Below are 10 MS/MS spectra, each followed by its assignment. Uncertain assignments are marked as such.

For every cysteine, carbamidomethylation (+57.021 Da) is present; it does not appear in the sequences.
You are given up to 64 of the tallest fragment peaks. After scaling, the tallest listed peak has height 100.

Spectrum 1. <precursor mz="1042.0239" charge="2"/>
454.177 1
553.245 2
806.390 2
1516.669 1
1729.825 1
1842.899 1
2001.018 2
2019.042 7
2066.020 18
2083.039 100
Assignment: QLILVGDHCQLGPVVM[+15.9949]CK [60%]
Interpreted peaks:
454.177 → y3
553.245 → y4
806.390 → y7
1516.669 → y13
2083.039 → parent

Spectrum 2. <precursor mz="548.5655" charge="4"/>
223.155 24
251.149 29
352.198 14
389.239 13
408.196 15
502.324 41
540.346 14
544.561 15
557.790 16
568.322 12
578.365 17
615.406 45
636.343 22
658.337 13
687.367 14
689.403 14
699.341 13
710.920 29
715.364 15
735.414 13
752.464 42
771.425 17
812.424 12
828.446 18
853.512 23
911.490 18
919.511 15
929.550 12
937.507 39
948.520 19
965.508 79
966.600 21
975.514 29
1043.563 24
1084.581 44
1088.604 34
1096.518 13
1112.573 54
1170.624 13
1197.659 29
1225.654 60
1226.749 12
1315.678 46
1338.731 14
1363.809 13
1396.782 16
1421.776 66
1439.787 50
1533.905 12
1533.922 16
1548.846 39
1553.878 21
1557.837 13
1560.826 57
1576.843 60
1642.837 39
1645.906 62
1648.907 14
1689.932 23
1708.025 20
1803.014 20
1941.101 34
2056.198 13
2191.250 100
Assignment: HLESEKLAQILAARELEIK [85%]
Modified residues: none
Interpreted peaks:
223.155 → a2
251.149 → b2
352.198 → a3
389.239 → y3
502.324 → y4
578.365 → y10(2+)
929.550 → y8
1689.932 → b15
1803.014 → b16
1941.101 → y17
2191.250 → parent

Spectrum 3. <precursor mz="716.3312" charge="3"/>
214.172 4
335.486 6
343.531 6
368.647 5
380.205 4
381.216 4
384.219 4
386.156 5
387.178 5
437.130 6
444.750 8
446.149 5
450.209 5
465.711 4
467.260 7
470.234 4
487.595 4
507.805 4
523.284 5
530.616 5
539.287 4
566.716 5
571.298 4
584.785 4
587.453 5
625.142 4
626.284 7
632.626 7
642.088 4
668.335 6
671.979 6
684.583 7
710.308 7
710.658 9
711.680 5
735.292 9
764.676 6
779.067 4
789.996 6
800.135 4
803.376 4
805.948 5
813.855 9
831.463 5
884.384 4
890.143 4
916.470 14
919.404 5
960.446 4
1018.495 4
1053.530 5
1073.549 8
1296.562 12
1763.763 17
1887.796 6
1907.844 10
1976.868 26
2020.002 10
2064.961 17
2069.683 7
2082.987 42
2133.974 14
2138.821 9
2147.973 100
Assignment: AVAAAHTFFVGNPEHM[+15.9949]EM[+15.9949]R [90%]
Modified residues: oxidation on M16 and oxidation on M18
Interpreted peaks:
384.219 → b5
710.658 → parent-NH3(3+)
735.292 → y5
813.855 → y13(2+)
916.470 → b9
1763.763 → y14
1976.868 → y17

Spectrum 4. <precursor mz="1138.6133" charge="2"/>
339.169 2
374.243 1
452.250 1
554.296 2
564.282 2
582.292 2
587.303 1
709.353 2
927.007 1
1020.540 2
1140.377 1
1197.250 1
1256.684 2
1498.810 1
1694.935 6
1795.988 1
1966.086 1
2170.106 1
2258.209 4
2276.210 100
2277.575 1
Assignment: YFLGTPVLEPAFIIQHFAGR [90%]
Modified residues: none
Interpreted peaks:
554.296 → a5
564.282 → b5-H2O
582.292 → b5
587.303 → y5
927.007 → y17(2+)
1020.540 → b9
1256.684 → y11
1498.810 → y13
1694.935 → y15
1795.988 → y16
1966.086 → y18
2276.210 → parent

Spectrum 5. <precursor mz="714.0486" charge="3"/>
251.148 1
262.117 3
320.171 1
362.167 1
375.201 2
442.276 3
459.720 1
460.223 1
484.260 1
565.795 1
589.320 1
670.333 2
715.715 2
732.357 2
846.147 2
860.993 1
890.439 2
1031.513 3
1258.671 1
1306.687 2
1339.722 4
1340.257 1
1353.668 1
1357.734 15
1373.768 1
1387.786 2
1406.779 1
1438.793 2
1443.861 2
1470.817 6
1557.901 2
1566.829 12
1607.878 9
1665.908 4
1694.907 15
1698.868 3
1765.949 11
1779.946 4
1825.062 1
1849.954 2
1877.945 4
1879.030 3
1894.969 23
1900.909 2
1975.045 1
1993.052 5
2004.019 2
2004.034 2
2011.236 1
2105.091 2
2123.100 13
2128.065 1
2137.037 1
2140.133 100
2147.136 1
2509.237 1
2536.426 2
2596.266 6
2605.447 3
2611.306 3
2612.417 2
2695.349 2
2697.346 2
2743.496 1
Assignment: FNLASHLPGFFVRPDLGPR [90%]
Modified residues: none
Interpreted peaks:
262.117 → b2
375.201 → b3
442.276 → y4
589.320 → y16(3+)
670.333 → b6
1339.722 → y12-H2O
1357.734 → y12
1470.817 → y13
1566.829 → b14-NH3
1607.878 → y14
1694.907 → y15
1698.868 → b15
1765.949 → y16
1879.030 → y17
1975.045 → y18-H2O
2140.133 → parent

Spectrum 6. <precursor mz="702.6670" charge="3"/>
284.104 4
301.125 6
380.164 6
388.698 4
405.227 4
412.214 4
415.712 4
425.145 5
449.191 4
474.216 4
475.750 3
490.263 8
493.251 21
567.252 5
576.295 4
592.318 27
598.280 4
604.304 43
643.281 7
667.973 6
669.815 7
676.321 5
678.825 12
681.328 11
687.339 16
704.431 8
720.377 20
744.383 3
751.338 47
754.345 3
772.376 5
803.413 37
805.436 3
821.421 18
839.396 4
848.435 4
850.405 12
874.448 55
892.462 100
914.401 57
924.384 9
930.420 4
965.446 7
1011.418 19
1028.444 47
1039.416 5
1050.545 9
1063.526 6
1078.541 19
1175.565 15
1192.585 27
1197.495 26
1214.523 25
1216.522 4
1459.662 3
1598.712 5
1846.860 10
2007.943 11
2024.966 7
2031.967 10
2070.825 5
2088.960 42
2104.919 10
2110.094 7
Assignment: NQHLVQTAWNYM[+15.9949]NDSLR [99%]
Modified residues: oxidation on M12
Interpreted peaks:
380.164 → b3
425.145 → internal NYM[+15.9949]
449.191 → y7-NH3(2+)
490.263 → y4
493.251 → b4
592.318 → b5
604.304 → y5
643.281 → y10(2+)
669.815 → b11-NH3(2+)
681.328 → parent-CH4SO(3+)
687.339 → y6-CH4SO
720.377 → b6
751.338 → y6
803.413 → b7-H2O
821.421 → b7
850.405 → y7-CH4SO
874.448 → b8-H2O
892.462 → b8
914.401 → y7
1011.418 → y8-NH3
1028.444 → y8
1050.545 → a9
1078.541 → b9
1175.565 → b10-NH3
1192.585 → b10
1197.495 → y9-NH3
1214.523 → y9
1598.712 → b13-H2O
1846.860 → y15-NH3

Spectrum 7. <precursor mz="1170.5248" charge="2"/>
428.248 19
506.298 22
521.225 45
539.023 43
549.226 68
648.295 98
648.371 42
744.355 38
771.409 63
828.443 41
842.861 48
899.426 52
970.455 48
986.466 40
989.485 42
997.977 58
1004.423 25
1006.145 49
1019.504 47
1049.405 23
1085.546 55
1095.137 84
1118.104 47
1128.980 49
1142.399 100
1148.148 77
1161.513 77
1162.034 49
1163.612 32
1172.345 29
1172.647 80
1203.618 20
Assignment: SNAEFVIHSGFFFDNNSHDR [60%]
Interpreted peaks:
549.226 → b5
648.295 → b6
744.355 → b7-NH3
1004.423 → y8
1161.513 → parent-H2O(2+)
1162.034 → parent-NH3(2+)

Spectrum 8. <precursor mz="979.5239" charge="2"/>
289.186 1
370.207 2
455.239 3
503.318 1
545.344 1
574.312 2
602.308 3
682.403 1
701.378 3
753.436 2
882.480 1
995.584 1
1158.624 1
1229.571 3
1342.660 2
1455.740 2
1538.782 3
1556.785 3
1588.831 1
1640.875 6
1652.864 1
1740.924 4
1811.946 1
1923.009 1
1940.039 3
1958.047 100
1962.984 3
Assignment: AFVHFVFDHEILTIAAK [99%]
Modified residues: none
Interpreted peaks:
289.186 → y3
455.239 → b4
503.318 → y5
574.312 → a5
602.308 → b5
701.378 → b6
995.584 → y9
1229.571 → b10
1342.660 → b11
1455.740 → b12
1538.782 → b13-H2O
1556.785 → b13
1640.875 → y14
1811.946 → b16
1958.047 → parent

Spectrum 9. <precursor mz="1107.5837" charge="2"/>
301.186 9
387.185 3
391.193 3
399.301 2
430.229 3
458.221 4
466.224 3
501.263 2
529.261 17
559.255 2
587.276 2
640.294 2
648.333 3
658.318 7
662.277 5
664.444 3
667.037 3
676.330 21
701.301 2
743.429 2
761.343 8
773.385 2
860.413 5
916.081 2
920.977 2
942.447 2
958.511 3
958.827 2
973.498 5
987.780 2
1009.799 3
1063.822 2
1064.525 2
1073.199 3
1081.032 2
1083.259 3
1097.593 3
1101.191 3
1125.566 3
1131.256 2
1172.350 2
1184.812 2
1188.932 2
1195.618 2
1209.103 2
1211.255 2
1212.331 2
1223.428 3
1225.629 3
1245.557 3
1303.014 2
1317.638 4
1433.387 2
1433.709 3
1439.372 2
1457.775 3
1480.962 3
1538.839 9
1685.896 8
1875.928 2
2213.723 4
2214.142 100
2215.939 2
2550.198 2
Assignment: ADVTAAFPALGTDQISELIPGK [90%]
Modified residues: none
Interpreted peaks:
301.186 → y3
387.185 → b4
430.229 → a5
458.221 → b5
501.263 → a6
529.261 → b6
648.333 → a7
658.318 → b7-H2O
676.330 → b7
743.429 → y7
773.385 → b8
1538.839 → y15
1685.896 → y16

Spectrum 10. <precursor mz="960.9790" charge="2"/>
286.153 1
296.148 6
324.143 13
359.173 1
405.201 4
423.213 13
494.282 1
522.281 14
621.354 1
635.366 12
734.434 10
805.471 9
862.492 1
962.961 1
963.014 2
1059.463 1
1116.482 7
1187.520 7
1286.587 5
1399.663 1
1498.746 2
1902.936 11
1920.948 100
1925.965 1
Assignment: HWVVIVAGSNGWYNYR [90%]
Modified residues: none
Interpreted peaks:
286.153 → internal WV
296.148 → a2
324.143 → b2
405.201 → b3-H2O
423.213 → b3
522.281 → b4
635.366 → b5
734.434 → b6
805.471 → b7
862.492 → b8
1059.463 → y8
1116.482 → y9
1187.520 → y10
1286.587 → y11
1399.663 → y12
1498.746 → y13
1920.948 → parent

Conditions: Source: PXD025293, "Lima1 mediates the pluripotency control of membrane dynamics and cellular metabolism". The biological source of the sample is Mus musculus. The proteins underwent trypsin digestion. The instrument used was timsTOF Pro. Processing: isotope clusters collapsed and converted to charge 1; other peaks left as measured.